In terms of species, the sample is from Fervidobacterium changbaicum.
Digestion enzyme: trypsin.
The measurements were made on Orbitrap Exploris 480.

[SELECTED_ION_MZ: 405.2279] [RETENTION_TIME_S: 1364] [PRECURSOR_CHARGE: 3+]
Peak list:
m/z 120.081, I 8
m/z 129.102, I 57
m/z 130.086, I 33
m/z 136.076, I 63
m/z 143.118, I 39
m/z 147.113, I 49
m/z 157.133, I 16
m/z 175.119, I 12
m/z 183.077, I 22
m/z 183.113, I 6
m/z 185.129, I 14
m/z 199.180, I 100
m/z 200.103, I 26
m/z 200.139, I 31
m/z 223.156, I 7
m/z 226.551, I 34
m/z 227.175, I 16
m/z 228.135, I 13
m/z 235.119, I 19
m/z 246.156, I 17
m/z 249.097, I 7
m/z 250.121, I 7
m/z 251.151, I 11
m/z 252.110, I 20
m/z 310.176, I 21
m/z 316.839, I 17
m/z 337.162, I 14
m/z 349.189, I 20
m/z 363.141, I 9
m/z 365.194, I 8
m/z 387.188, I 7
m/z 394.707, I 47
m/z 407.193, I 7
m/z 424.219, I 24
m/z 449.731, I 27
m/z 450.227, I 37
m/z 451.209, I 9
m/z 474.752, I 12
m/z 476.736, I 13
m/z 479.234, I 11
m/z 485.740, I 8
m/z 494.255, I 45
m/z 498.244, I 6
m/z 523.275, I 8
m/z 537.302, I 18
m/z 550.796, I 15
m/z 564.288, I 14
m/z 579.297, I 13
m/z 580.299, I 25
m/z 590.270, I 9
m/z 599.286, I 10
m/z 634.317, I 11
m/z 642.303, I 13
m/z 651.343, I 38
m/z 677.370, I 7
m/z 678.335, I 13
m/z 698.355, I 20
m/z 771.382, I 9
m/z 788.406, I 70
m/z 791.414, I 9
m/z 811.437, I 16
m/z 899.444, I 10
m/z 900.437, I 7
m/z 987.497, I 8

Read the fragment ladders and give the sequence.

Converting the precursor at m/z 405.2279 (3+) to neutral mass gives 1212.662 Da.

Here is the y series, read from the C-terminus and starting from water plus a proton (19.018):
y1 147.113: +128.095 = K
y2 310.176: +163.063 = Y
y3 424.219: +114.043 = N
y4 537.302: +113.083 = L/I
y5 651.343: +114.041 = N
y6 788.406: +137.063 = H
y8 987.497: +199.091 = a gap that may be A + Q (this step gives no order)
The gap from the last y ion to the whole peptide (MH+) is 226.17, which corresponds to perhaps L/I + L/I

Start at 1.007 (a proton) and follow the b series from the N-terminus:
b2 227.175: +226.168 = perhaps L/I + L/I
b? 677.370: +450.195 = an unassigned stretch

What the steps support is <gap 226.168><gap 199.091>HNLNYK; they leave the rest open. L stands for leucine or isoleucine, which have the same mass.

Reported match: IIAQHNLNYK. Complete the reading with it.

226.168: II, 226.168 by calculation
199.091: AQ, 199.096 by calculation
Whole peptide: calculated 1212.662 Da, measured 1212.662.

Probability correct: 99%
Fragment ions: y1-H2O = 129.10; y1-NH3 = 130.09; imm Y = 136.08; y1 = 147.11; internal IA-CO = 157.13; internal IA = 185.13; a2 = 199.18; internal AQ = 200.10; internal NL-CO = 200.14; b2 = 227.18; internal NL = 228.14; internal HN = 252.11; y2 = 310.18; internal AQH = 337.16; internal HNL = 365.19; y6^2 = 394.71; y3-NH3 = 407.19; y3 = 424.22; y7-NH3^2 = 450.23; internal HNLN = 479.23; y8-NH3^2 = 485.74; y8^2 = 494.26; y4 = 537.30; y9^2 = 550.80; y5-NH3 = 634.32; y5 = 651.34; b6 = 677.37; y6-NH3 = 771.38; y6 = 788.41; y7-NH3 = 899.44; y8 = 987.50